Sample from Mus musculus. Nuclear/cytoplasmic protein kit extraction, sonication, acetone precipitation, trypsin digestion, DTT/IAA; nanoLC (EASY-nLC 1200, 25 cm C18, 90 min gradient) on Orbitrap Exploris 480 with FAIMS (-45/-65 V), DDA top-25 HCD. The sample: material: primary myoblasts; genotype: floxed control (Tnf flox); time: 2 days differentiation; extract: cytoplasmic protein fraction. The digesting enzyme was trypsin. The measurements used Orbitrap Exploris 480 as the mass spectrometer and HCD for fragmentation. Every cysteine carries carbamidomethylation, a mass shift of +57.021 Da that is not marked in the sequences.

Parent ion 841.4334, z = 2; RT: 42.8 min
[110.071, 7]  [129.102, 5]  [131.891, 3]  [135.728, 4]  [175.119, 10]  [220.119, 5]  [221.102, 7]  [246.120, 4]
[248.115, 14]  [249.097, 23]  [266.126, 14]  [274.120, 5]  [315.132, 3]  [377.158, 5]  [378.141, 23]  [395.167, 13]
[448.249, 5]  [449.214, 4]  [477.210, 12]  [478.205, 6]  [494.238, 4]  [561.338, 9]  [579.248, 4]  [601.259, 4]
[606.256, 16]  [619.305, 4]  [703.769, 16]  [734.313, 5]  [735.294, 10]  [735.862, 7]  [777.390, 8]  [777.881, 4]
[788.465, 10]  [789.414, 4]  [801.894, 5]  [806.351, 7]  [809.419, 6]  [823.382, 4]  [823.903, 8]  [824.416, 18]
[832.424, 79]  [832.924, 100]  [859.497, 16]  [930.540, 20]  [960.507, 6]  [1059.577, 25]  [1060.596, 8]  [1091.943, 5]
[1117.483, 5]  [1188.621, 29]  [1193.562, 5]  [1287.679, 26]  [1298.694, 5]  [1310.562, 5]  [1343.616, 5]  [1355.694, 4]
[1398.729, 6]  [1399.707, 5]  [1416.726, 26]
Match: QHEVEEAANILTATR
Assignment confidence: 99%
Close rivals: none close
Monoisotopic mass: 1680.8431 Da
Bonds covered: 11 of 14
Order not shown by the fragments: N9-I10, T12-T14
Fragment annotation: H immonium at 110.071; y1+ at 175.119; b2-H2O+ at 248.115; b2-NH3+ at 249.097; b2+ at 266.126; b3-H2O+ at 377.158; b3-NH3+ at 378.141; b3+ at 395.167; y4+ at 448.249; b4-NH3+ at 477.210; b4+ at 494.238; y5+ at 561.338; b5-NH3+ at 606.256; b6-H2O+ at 734.313; b6-NH3+ at 735.294; y14++ at 777.390; y7+ at 788.465; prec-H2O++ at 832.424; prec-NH3++ at 832.924; y8+ at 859.497; y9+ at 930.540; y10+ at 1059.577; y11+ at 1188.621; y12+ at 1287.679; y13-H2O+ at 1398.729; y13-NH3+ at 1399.707; y13+ at 1416.726